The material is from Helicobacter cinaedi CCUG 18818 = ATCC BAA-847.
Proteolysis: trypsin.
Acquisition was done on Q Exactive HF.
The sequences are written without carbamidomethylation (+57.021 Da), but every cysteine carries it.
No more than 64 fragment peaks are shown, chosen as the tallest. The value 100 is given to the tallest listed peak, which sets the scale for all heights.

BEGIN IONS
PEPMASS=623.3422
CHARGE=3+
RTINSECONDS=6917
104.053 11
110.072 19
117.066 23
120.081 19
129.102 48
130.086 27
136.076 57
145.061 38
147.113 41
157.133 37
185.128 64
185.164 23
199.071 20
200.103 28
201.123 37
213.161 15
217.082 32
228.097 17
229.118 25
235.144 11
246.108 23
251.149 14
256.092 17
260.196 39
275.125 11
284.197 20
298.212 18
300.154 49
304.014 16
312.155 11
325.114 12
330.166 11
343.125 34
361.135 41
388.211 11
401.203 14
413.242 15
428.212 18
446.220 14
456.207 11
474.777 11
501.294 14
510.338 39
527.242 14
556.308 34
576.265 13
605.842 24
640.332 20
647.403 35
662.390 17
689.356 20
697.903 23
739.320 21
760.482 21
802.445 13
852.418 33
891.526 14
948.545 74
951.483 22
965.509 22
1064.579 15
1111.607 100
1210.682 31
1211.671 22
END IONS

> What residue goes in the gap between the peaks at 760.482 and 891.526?
A residue mass of 131.040, that of methionine (M), matches the observed gap of 131.044.

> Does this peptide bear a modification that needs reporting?
The answer is no.

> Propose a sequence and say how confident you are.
{"SGTDIALVYGMLHHIIK": "confident, 99%"}

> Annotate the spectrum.
147.113 y1; 260.196 y2; 510.338 y4; 647.403 y5; 760.482 y6; 891.526 y7; 948.545 y8; 474.777 y8 2+; 1111.607 y9; 556.308 y9 2+; 1210.682 y10; 605.842 y10 2+; 662.390 y11 2+; 697.903 y12 2+; 145.061 b2; 246.108 b3; 361.135 b4; 129.102 y1-H2O; 130.086 y1-NH3; 228.097 b3-H2O; 343.125 b4-H2O; 456.207 b5-H2O; 527.242 b6-H2O; 640.332 b7-H2O; 117.066 a2; 157.133 int. IA-CO; 185.128 int. IA; 185.164 int. LV-CO; 199.071 int. TD-H2O; 201.123 int. DI-CO; 213.161 int. LV; 217.082 int. TD; 229.118 int. DI; 251.149 int. LH; 275.125 int. HH; 284.197 int. ALV; 298.212 int. IAL; 300.154 int. DIA; 312.155 int. TDI-H2O; 330.166 int. TDI; 388.211 int. LHH; 401.203 int. TDIA; 413.242 int. DIAL; 501.294 int. LHHI; 104.053 immonium M; 110.072 immonium H; 136.076 immonium Y

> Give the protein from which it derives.
Molybdopterin oxidoreductase (HCCG_00966, A0ABN0BA10), residues 80 to 96; the same sequence is also encoded elsewhere (other genes: 1).